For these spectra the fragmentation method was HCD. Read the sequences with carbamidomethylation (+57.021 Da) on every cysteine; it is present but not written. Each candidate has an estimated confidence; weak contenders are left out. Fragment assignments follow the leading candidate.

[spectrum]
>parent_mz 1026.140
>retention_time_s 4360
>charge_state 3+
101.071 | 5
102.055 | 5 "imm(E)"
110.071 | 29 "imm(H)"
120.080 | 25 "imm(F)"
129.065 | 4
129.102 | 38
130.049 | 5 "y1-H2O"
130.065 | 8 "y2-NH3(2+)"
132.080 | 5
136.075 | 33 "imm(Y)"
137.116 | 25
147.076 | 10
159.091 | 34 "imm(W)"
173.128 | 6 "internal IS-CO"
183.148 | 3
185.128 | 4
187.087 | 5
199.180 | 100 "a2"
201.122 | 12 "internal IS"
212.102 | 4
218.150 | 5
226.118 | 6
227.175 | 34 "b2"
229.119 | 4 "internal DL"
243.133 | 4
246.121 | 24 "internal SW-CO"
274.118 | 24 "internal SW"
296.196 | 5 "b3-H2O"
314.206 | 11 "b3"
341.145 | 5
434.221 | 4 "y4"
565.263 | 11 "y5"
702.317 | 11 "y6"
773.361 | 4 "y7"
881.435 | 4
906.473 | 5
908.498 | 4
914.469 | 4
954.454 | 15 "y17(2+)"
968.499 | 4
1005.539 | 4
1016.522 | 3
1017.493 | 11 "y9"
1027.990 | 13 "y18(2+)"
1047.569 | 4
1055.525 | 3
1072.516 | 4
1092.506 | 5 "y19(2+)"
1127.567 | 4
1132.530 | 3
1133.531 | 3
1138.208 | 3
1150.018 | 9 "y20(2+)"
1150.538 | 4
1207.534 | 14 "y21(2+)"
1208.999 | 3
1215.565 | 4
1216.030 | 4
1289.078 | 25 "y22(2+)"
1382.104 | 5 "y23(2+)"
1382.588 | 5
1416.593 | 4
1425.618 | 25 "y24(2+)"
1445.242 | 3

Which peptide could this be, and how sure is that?
  LISWYDN(deam)EFGYSNRVVDLMAHMASKE (confident, 99%)

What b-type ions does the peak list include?
b2 and b3.

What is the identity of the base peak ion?
m/z 199.180 is labelled a2, which refers to the first 2 residues (LI), charge 1+, minus CO.